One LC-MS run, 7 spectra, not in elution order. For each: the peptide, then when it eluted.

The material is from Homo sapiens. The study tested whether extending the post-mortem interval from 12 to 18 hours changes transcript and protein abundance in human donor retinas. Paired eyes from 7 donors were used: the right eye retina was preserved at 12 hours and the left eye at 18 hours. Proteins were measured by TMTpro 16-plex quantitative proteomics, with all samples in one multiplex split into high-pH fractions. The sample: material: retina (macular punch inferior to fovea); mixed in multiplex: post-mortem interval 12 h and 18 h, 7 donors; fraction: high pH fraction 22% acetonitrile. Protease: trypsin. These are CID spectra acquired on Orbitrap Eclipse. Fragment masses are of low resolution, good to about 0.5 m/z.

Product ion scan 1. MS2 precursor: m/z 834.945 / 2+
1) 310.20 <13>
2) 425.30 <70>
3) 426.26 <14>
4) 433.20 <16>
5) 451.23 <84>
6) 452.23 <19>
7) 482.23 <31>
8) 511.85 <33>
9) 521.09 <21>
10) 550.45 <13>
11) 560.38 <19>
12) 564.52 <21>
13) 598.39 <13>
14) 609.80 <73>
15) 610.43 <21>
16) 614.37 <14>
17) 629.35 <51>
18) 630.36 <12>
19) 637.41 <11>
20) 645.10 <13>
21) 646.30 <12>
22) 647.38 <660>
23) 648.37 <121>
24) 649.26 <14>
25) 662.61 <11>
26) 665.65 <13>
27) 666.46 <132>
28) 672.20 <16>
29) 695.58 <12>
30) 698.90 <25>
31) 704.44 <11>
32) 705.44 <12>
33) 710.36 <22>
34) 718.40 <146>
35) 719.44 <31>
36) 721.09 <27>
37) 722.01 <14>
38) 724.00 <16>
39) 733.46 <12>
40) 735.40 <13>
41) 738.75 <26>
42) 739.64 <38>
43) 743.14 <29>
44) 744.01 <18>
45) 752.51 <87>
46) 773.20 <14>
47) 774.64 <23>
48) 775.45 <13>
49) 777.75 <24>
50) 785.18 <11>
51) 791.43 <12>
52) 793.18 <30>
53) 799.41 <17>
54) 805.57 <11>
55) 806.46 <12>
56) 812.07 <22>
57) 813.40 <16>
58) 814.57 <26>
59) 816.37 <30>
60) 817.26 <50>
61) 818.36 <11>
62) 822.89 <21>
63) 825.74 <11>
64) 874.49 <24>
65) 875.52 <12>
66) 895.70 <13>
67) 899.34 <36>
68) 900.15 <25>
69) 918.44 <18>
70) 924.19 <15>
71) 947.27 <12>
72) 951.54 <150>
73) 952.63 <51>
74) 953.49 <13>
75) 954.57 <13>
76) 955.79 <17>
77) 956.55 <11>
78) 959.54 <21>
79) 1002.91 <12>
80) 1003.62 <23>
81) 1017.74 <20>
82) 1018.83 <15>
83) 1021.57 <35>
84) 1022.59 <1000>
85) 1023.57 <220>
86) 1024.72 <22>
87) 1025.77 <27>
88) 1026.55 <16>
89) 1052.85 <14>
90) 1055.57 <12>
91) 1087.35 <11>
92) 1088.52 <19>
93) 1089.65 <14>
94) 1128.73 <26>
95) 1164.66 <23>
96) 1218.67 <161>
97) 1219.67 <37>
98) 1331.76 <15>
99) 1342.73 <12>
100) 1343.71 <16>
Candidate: [TMTpro]-EFEQLAPVLDGF
Estimated probability: 99%
Peaks accounted for: 451.23 y4, 647.38 y6 +PV, 718.40 y7 +A, 959.54 y9 +QL, 710.36 b3 +[TMTpro]-EFE, 951.54 b5 +QL, 1022.59 b6 +A, 1218.67 b8 +PV, 629.35 y6-H2O, 452.23 y4 iso1, 630.36 y6-H2O iso1, 648.37 y6 iso1, 719.44 y7 iso1, 952.63 b5 iso1, 1023.57 b6 iso1, 1219.67 b8 iso1
Eluted at 105.9 min

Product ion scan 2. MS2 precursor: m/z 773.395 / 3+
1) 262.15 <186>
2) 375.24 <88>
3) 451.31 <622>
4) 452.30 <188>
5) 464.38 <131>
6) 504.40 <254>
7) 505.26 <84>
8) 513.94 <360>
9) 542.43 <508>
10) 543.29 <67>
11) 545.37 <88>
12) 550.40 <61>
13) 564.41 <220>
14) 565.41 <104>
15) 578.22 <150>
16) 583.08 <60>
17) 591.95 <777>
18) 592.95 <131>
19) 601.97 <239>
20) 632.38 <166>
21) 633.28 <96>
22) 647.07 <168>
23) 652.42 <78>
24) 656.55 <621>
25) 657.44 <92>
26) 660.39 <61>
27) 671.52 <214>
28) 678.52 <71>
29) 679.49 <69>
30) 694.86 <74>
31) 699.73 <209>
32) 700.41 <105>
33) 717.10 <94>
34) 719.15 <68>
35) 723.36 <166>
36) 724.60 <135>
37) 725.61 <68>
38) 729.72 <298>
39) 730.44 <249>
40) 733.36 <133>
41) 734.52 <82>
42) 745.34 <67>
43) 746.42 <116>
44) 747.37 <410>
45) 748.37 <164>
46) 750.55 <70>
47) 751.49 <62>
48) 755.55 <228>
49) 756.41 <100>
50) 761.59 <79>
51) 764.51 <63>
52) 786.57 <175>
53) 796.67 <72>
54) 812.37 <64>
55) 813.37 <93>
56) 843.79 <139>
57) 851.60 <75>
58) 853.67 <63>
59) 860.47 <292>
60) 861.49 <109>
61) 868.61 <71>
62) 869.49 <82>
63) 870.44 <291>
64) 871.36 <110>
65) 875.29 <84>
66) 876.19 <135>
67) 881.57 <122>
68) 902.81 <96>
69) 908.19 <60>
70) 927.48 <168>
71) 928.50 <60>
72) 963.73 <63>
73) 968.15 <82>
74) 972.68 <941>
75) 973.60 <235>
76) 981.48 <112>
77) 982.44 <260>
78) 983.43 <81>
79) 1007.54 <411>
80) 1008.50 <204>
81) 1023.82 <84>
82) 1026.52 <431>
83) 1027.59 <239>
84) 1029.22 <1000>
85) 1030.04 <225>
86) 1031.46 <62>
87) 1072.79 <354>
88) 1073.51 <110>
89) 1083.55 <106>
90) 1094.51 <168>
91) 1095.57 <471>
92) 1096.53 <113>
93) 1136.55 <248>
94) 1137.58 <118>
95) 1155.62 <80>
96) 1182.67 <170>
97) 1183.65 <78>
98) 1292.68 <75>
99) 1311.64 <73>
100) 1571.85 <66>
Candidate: [TMTpro]-M[Oxidation]AEAFGVGVEFIDQELSR
Estimated probability: 99%
Peaks accounted for: 262.15 y2 +SR, 375.24 y3 +L, 632.38 y5 +QE, 747.37 y6 +D, 860.47 y7 +I, 1007.54 y8 +F, 1136.55 y9 +E, 1292.68 y11 +GV, 647.07 y11^2+, 652.42 b3 +[TMTpro]-M[Oxidation]AE, 723.36 b4 +A, 870.44 b5 +F, 927.48 b6 +G, 1026.52 b7 +V, 513.94 b7^2+, 1083.55 b8 +G, 542.43 b8^2+, 1182.67 b9 +V, 591.95 b9^2+, 1311.64 b10 +E, 656.55 b10^2+, 1571.85 b12 +FI, 786.57 b12^2+, 843.79 b13^2+ +D, 908.19 b14^2+ +Q, 972.68 b15^2+ +E, 1029.22 b16^2+ +L, 1072.79 b17^2+ +S, 504.40 y4 or y8^2+, 748.37 y6 iso1, 861.49 y7 iso1, 871.36 b5 iso1, 928.50 b6 iso1, 1027.59 b7 iso1, 1137.58 y9 iso1, 1183.65 b9 iso1
Eluted at 96.6 min

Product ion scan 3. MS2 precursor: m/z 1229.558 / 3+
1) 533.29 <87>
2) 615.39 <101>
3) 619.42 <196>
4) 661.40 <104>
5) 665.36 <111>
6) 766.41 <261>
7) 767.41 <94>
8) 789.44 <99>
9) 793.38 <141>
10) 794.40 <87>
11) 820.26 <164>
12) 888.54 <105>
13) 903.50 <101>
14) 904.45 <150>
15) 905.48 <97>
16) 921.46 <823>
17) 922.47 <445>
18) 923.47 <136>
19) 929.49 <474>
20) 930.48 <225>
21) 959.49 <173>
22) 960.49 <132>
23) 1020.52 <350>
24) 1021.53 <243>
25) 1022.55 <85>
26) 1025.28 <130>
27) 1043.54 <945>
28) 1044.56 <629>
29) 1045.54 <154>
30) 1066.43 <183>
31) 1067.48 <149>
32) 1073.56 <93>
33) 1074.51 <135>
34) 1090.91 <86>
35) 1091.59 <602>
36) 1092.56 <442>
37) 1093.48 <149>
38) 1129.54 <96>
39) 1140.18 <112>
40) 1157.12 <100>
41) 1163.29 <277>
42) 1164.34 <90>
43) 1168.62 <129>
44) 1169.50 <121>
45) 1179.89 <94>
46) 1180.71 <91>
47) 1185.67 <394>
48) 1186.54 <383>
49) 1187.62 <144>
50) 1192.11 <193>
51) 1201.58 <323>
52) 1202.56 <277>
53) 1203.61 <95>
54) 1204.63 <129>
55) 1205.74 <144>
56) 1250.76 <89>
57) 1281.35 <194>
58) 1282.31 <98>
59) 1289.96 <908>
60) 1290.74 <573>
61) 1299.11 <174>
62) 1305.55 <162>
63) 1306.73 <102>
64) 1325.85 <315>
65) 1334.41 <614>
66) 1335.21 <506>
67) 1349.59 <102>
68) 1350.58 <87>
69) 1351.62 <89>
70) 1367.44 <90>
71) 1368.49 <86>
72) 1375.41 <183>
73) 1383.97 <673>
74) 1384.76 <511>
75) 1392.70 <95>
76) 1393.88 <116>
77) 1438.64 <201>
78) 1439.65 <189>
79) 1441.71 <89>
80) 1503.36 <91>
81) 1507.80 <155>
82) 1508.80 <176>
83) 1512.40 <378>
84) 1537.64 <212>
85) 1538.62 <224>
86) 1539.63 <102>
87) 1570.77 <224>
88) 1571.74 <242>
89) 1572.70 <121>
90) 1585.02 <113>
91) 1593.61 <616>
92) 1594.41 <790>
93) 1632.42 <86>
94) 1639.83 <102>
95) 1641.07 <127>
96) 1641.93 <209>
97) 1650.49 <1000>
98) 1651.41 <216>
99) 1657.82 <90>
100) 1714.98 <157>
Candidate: [TMTpro]-AQDFYNWPDESFDEMDSTLAVQQYIQQN
Estimated probability: 99%
Peaks accounted for: 665.36 y5, 793.38 y6 +Q, 921.46 y7 +Q, 1020.52 y8 +V, 1091.59 y9 +A, 1204.63 y10 +L, 1305.55 y11 +T, 1392.70 y12 +S, 1507.80 y13 +D, 619.42 b3 +[TMTpro]-AQD, 766.41 b4 +F, 929.49 b5 +Y, 1043.54 b6 +N, 1441.71 b9 +WPD, 1570.77 b10 +E, 1657.82 b11 +S, 1334.41 b20^2+, 1383.97 b21^2+ +V, 1593.61 b24^2+ +QQY, 903.50 y7-H2O, 904.45 y7-NH3, 1073.56 y9-H2O, 1074.51 y9-NH3, 767.41 b4 iso1, 794.40 y6 iso1, 905.48 y7-NH3 iso1, 922.47 y7 iso1, 930.48 b5 iso1, 1021.53 y8 iso1, 1044.56 b6 iso1, 1092.56 y9 iso1, 1306.73 y11 iso1, 1508.80 y13 iso1, 1571.74 b10 iso1
Eluted at 110.3 min

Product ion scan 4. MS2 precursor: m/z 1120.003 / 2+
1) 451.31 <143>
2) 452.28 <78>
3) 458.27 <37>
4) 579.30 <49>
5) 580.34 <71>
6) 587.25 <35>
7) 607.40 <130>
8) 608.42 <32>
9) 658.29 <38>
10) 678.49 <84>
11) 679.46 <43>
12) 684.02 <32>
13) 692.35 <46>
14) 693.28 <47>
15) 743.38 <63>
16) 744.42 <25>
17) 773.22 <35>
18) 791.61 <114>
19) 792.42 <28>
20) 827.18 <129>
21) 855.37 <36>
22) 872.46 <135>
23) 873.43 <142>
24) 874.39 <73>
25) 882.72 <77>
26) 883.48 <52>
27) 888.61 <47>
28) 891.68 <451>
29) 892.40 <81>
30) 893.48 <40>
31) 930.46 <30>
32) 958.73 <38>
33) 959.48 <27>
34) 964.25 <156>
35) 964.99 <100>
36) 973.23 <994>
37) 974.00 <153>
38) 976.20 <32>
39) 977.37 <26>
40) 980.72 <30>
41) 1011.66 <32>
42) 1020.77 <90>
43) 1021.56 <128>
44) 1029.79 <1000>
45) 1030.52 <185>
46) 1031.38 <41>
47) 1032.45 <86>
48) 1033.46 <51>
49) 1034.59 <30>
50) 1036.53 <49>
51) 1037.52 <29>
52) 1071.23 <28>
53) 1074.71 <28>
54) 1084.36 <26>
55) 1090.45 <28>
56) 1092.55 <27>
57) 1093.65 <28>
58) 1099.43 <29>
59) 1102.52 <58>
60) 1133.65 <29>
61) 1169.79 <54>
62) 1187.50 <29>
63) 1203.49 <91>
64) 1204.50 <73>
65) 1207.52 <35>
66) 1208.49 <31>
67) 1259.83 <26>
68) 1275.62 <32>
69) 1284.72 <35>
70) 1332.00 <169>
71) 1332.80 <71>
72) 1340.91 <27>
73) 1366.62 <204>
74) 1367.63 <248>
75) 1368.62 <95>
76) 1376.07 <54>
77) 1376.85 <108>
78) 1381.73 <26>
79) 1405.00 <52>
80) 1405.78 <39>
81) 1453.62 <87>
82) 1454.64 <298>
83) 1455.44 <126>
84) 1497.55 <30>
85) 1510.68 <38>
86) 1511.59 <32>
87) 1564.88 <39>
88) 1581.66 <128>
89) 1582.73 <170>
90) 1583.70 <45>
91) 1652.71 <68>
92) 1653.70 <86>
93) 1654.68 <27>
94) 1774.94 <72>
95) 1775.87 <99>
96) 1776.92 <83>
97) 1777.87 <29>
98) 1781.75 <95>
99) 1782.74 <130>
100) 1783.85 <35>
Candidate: [TMTpro]-FQYEC[Carbamidomethyl]GNYSGAAEYLY
Estimated probability: 99%
Peaks accounted for: 458.27 y3 +YLY, 587.25 y4 +E, 658.29 y5 +A, 873.43 y8 +SGA, 1036.53 y9 +Y, 1207.52 y11 +GN, 1367.63 y12 +C[Carbamidomethyl], 452.28 b1 +[TMTpro]-F, 580.34 b2 +Q, 743.38 b3 +Y, 872.46 b4 +E, 1032.45 b5 +C[Carbamidomethyl], 1203.49 b7 +GN, 1366.62 b8 +Y, 1453.62 b9 +S, 1510.68 b10 +G, 1581.66 b11 +A, 1652.71 b12 +A, 1781.75 b13 +E, 744.42 b3 iso1, 874.39 y8 iso1, 1033.46 b5 iso1, 1037.52 y9 iso1, 1204.50 b7 iso1, 1208.49 y11 iso1, 1368.62 y12 iso1, 1511.59 b10 iso1, 1653.70 b12 iso1
Eluted at 83.8 min

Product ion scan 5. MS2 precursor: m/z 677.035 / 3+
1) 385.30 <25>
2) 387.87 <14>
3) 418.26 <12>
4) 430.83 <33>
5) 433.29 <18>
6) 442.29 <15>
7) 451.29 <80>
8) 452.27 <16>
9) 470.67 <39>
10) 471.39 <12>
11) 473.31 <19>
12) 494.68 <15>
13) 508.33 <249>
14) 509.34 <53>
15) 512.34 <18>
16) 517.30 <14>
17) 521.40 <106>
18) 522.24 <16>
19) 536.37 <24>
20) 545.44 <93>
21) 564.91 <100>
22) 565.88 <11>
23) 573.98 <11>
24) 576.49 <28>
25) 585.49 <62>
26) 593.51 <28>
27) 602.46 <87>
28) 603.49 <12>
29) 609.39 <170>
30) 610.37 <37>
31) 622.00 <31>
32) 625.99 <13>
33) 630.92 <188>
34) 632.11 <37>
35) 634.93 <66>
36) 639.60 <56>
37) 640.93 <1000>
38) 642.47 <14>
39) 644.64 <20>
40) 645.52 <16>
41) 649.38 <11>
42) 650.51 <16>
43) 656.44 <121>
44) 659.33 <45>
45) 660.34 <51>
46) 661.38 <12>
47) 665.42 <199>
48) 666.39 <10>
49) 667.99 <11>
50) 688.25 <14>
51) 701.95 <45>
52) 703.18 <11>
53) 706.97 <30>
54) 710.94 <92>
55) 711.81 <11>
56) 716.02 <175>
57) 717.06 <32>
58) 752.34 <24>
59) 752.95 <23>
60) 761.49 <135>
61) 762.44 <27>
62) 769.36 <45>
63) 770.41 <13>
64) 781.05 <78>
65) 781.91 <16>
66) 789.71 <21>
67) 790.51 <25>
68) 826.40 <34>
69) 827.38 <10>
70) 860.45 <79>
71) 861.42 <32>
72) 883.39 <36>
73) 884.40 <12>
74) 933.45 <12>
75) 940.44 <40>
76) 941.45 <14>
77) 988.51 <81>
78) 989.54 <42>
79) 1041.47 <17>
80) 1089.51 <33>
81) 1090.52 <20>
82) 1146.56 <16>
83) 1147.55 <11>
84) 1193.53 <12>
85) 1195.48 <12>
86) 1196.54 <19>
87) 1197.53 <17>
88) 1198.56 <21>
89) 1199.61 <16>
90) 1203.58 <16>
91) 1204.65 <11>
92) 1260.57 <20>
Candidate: [TMTpro]-LVDEVQTGGGC[Carbamidomethyl]TGK[TMTpro]
Estimated probability: 99%
Peaks accounted for: 451.29 y1 +K[TMTpro], 508.33 y2 +G, 609.39 y3 +T, 769.36 y4 +C[Carbamidomethyl], 385.30 y4^2+, 826.40 y5 +G, 883.39 y6 +G, 940.44 y7 +G, 470.67 y7^2+, 521.40 y8^2+ +T, 585.49 y9^2+ +Q, 634.93 y10^2+ +V, 860.45 b5, 988.51 b6 +Q, 1089.51 b7 +T, 545.44 b7^2+, 602.46 b9^2+ +GG, 1260.57 b10 +G, 630.92 b10^2+, 710.94 b11^2+ +C[Carbamidomethyl], 536.37 b7-H2O^2+, 564.91 b8-H2O^2+, 701.95 b11-H2O^2+, 761.49 b4 or b12^2+, 452.27 y1 iso1, 509.34 y2 iso1, 610.37 y3 iso1, 770.41 y4 iso1, 827.38 y5 iso1, 861.42 b5 iso1, 884.40 y6 iso1, 941.45 y7 iso1, 989.54 b6 iso1, 1090.52 b7 iso1
Eluted at 50.1 min

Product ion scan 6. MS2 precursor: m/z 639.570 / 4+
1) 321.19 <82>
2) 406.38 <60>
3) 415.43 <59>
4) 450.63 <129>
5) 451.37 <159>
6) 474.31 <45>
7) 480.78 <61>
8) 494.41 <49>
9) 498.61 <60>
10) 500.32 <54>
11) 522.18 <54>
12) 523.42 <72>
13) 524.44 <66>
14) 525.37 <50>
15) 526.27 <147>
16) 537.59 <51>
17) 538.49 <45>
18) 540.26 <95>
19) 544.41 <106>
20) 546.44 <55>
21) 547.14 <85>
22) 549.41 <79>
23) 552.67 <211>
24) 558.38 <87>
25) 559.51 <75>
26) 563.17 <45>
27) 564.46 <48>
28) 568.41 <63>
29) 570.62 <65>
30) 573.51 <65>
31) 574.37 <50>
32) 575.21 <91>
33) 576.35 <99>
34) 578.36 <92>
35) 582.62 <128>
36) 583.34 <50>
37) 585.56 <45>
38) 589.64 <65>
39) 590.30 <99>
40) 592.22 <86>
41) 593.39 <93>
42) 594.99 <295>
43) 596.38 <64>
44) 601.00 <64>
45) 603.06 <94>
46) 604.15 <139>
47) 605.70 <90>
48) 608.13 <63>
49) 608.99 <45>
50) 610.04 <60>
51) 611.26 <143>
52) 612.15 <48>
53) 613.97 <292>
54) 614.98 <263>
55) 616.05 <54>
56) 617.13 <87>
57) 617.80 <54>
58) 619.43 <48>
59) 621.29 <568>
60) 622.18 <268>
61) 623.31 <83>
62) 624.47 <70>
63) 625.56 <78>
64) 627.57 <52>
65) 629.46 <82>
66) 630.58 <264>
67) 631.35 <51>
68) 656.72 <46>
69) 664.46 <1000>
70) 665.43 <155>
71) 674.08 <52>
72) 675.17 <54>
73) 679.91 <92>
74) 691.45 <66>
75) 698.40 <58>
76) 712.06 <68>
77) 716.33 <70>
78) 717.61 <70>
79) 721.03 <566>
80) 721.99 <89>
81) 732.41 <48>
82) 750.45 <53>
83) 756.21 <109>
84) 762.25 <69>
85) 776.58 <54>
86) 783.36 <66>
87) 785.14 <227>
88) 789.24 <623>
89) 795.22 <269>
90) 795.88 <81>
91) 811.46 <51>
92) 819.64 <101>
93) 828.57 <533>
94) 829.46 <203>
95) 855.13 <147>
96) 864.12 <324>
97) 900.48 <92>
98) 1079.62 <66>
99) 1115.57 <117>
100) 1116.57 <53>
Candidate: TAVDLESLASQLTADLQEVSGDHR
Estimated probability: 99%
Peaks accounted for: 578.36 y10^2+, 664.46 y12^2+ +TA, 721.03 y13^2+ +L, 785.14 y14^2+ +Q, 828.57 y15^2+ +S, 864.12 y16^2+ +A, 795.22 y22^3+, 500.32 b5, 629.46 b6 +E, 716.33 b7 +S, 900.48 b9 +LA, 1115.57 b11 +SQ, 611.26 b6-H2O, 811.46 b8-H2O, 613.97 y11^2+ or y17^3+, 612.15 b6-H2O iso1, 1116.57 b11 iso1
Eluted at 108.5 min

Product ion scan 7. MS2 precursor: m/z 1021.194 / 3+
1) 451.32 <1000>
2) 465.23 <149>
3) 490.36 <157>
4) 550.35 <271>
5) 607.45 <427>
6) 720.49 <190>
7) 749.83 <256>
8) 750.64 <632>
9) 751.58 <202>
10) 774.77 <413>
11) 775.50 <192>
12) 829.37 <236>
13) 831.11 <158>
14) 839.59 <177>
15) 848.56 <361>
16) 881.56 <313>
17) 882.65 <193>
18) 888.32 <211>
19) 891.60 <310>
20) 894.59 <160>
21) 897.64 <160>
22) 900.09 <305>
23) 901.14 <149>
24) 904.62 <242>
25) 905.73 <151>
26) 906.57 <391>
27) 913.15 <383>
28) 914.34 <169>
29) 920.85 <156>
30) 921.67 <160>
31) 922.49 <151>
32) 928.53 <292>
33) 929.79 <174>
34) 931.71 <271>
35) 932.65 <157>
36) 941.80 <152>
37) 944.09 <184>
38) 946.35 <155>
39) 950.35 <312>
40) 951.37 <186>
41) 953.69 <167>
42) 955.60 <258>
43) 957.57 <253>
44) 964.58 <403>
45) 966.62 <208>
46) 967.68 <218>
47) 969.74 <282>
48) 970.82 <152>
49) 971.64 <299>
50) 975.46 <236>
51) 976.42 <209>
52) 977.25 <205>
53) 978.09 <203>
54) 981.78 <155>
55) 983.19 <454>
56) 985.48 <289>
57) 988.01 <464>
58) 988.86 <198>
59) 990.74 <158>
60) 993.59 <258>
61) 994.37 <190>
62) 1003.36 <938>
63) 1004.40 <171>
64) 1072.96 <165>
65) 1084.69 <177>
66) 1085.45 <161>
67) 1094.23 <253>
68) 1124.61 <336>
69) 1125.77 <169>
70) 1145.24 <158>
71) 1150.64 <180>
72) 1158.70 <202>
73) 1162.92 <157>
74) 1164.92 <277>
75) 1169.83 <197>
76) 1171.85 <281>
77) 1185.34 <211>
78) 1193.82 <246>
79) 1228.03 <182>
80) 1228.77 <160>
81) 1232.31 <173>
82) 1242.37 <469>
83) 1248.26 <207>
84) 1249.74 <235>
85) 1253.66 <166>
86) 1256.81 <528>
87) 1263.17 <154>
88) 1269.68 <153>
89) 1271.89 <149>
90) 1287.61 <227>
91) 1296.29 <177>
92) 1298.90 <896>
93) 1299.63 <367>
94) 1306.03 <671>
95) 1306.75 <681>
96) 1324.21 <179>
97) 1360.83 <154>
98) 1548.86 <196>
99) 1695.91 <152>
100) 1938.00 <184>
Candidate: [TMTpro]-NAPLEVTEENFFEIC[Carbamidomethyl]DELGVK[TMTpro]
Estimated probability: 99%
Peaks accounted for: 451.32 y1 +K[TMTpro], 550.35 y2 +V, 607.45 y3 +G, 720.49 y4 +L, 964.58 y6 +DE, 1124.61 y7 +C[Carbamidomethyl], 831.11 y11^2+, 490.36 b2 +[TMTpro]-NA, 928.53 b6, 1158.70 b8 +TE, 1287.61 b9 +E, 1548.86 b11 +NF, 774.77 b11^2+, 1695.91 b12 +F, 848.56 b12^2+, 913.15 b13^2+ +E, 1938.00 b14 +I, 969.74 b14^2+, 1171.85 b17^2+ +C[Carbamidomethyl]DE, 1228.03 b18^2+ +L, 1256.81 b19^2+ +G, 1306.03 b20^2+ +V, 1269.68 b9-H2O, 839.59 b12-H2O^2+, 1125.77 y7 iso1
Eluted at 110.7 min